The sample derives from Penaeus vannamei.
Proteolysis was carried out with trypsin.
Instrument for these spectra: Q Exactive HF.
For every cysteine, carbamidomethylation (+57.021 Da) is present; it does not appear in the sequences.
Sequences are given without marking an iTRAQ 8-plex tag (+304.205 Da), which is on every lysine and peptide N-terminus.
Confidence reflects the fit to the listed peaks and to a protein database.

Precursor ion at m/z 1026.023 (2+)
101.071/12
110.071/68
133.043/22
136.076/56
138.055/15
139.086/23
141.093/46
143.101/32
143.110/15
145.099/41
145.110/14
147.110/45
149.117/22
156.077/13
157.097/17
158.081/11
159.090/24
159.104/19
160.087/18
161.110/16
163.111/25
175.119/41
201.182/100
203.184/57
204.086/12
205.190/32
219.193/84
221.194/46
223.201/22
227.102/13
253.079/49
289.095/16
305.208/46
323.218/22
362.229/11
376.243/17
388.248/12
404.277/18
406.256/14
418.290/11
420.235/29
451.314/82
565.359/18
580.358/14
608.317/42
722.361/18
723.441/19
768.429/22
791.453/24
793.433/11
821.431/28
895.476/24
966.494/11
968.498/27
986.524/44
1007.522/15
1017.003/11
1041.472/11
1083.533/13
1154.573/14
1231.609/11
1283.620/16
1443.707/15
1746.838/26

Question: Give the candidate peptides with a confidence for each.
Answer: TSDGGVFWEGMEK (confidence 99%)

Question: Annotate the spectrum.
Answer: 159.090: imm(W) | 406.256: b_1 | 451.314: y_1 | 580.358: y_2 | 608.317: b_3 | 722.361: b_5 | 768.429: y_4 | 793.433: a_6 | 821.431: b_6 | 968.498: b_7 | 1017.003: parent-H2O²⁺ | 1083.533: y_6 | 1154.573: b_8 | 1283.620: b_9 | 1443.707: y_10

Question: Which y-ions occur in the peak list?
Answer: y1, y2, y4, y6 and y10.

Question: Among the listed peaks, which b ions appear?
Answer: b1, b3, b5, b6, b7, b8 and b9.